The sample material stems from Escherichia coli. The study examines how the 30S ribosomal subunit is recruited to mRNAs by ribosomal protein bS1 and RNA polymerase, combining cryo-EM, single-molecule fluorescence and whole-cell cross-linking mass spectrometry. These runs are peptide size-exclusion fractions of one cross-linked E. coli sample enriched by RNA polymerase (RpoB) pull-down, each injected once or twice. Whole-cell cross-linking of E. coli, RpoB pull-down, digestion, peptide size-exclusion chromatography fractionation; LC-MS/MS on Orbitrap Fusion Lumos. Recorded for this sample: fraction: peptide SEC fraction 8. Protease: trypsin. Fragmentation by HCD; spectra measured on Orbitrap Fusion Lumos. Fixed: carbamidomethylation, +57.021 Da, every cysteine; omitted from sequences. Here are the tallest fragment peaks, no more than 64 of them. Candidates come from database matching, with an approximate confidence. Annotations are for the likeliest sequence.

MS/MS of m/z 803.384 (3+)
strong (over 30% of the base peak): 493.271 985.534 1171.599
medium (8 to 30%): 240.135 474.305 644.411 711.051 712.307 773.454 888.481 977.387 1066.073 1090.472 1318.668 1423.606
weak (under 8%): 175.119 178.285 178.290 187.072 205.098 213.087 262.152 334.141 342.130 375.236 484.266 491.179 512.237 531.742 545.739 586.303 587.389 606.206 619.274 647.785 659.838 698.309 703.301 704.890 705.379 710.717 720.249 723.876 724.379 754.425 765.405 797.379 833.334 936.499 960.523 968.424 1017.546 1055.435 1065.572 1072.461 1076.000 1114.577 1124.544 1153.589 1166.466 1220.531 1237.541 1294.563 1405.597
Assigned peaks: 175.119 [y1], 262.152 [y2], 375.236 [y3], 474.305 [y4], 587.389 [y5], 644.411 [y6], 773.454 [y7], 888.481 [y8], 985.534 [y9], 493.271 [y9^2], 1114.577 [y10], 1171.599 [y11], 586.303 [y11^2], 1318.668 [y12], 659.838 [y12^2], 1076.000 [y19^2], 977.387 [b8], 1090.472 [b9], 545.739 [b9^2], 1237.541 [b10], 619.274 [b10^2], 1294.563 [b11], 647.785 [b11^2], 1423.606 [b12], 712.307 [b12^2], 484.266 [y9-H2O^2], 1153.589 [y11-H2O], 240.135 [b2-H2O], 1072.461 [b9-H2O], 1405.597 [b12-H2O], 703.301 [b12-H2O^2], 797.379 [parent-H2O^3], 187.072 [internal-GE], 205.098 [internal-FG], 213.087 [internal-PD], 334.141 [internal-FGE], 342.130 [internal-EPD], 491.179 [internal-PDYD], 512.237 [internal-PDEGI], 606.206 [internal-PDYDD], 720.249 [internal-PDYDDN]
Candidate peptides:
* EKPDYDDNLFGEPDEGIVISR	0.99
PTMs: none
Protein match: Small ribosomal subunit biogenesis GTPase RsgA (rsgA, Q8XDP1)
Residues: 27-47
Species: Escherichia coli
Order not fixed by the main ion series: E1-K2, P3-N8